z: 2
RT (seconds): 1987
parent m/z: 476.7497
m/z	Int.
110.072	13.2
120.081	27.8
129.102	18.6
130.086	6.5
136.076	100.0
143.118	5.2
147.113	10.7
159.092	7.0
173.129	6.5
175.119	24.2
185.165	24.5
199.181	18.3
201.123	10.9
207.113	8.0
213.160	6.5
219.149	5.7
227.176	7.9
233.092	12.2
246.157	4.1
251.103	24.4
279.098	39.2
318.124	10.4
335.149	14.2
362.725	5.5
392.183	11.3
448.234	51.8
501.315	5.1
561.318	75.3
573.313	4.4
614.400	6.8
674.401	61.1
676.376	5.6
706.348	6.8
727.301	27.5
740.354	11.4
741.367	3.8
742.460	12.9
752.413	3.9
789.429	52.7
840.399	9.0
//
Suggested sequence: YDILIC(+57.02)R
Probability: 0.99
Precursor mass error: +0.1 ppm
Bond coverage: 6 of 6
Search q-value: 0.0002
Neutral mass: 951.485 Da
Interpreted peaks: 136.076 = Imm-Y | 175.119 = y1 | 199.181 = internal IL-CO | 227.176 = internal IL | 251.103 = a2 | 279.098 = b2 | 318.124 = y2-NH3 | 335.149 = y2 | 392.183 = b3 | 448.234 = y3 | 561.318 = y4 | 674.401 = y5 | 789.429 = y6

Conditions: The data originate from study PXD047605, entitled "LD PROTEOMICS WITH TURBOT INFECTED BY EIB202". Organism: Scophthalmus maximus. Experimental condition: material: liver lipid droplets; time: 48 hours post-injection; treatment: PBS injection (control). Peptides were generated by digestion with trypsin. The mass spectrometer used was Q Exactive HF, with HCD as the fragmentation method.